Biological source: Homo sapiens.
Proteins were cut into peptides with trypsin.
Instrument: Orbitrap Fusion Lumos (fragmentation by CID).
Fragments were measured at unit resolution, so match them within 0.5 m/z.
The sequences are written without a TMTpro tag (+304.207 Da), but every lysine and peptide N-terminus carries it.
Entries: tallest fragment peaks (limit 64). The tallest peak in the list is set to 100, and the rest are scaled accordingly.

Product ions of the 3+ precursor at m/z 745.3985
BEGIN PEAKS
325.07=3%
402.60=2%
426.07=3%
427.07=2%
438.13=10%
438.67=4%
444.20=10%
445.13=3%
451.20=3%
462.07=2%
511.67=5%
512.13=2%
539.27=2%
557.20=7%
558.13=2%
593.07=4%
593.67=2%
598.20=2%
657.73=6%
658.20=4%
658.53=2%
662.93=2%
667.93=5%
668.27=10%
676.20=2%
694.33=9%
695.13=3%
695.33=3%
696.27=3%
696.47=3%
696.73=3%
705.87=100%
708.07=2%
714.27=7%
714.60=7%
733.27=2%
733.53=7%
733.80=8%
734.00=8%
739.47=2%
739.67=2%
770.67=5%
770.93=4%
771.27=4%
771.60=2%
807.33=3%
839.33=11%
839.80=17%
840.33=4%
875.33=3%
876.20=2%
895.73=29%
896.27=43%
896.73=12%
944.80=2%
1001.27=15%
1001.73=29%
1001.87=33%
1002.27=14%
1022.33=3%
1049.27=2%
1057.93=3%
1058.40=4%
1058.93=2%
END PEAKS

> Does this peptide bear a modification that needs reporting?
No.

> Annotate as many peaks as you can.
438.13 b5^2+
444.20 y4
445.13 y4 isotope
557.20 y5
558.13 y5 isotope
657.73 b8^2+
694.33 y6
770.93 b10^2+
807.33 y7
839.80 b11^2+
875.33 b5
876.20 b5 isotope
896.27 b12^2+
1001.87 b14^2+
1022.33 b6

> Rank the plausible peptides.
  EQQNAFYEILHLPNLT (99%)

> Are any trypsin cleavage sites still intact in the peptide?
None were missed.

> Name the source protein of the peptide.
Immunoglobulin G-binding protein A (spa, P38507, Staphylococcus aureus), residues 277 to 292.

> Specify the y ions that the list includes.
y4, y5, y6 and y7.

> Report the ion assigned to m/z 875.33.
Peak at m/z 875.33, assigned b5: the first 5 residues (EQQNA), charge 1+.